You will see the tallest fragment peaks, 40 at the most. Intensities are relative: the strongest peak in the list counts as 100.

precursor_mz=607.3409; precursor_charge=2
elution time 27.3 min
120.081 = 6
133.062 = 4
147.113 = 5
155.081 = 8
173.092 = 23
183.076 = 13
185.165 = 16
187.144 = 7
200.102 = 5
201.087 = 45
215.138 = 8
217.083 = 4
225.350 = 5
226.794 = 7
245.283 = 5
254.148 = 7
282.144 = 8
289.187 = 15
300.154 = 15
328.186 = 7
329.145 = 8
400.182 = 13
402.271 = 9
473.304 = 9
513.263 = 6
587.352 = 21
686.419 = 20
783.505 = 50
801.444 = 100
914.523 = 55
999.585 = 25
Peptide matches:
  EAVIDVNALAAK (99%)
Formula: C53H92N14O18 | Monoisotopic mass: 1212.6714 Da | Mass error: -3.4 ppm | Observed mass: 1212.667 Da | Order not shown by the fragments: E1-A2
Annotation: 147.11 [y1], 173.09 [a2], 183.08 [b2-H2O], 201.09 [b2], 282.14 [b3-H2O], 289.19 [y3], 300.15 [b3], 328.19 [internal VID], 329.15 [internal DVN], 400.18 [internal DVNA], 402.27 [y4], 473.30 [y5], 587.35 [y6], 686.42 [y7], 801.44 [y8], 914.52 [y9]

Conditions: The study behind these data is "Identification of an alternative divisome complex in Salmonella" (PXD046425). This sample is of Salmonella enterica subsp. enterica serovar Typhimurium str. SL1344 origin. Conditions of this sample: strain: SL1344; material: membrane protein pull-down; genotype: deletion of PBP3SAL; medium: LB pH 4.6; time: mid-exponential phase; extract: NP-40 solubilised membrane proteins. Digested with trypsin. Measurements were performed with Orbitrap Exploris 240 as the instrument.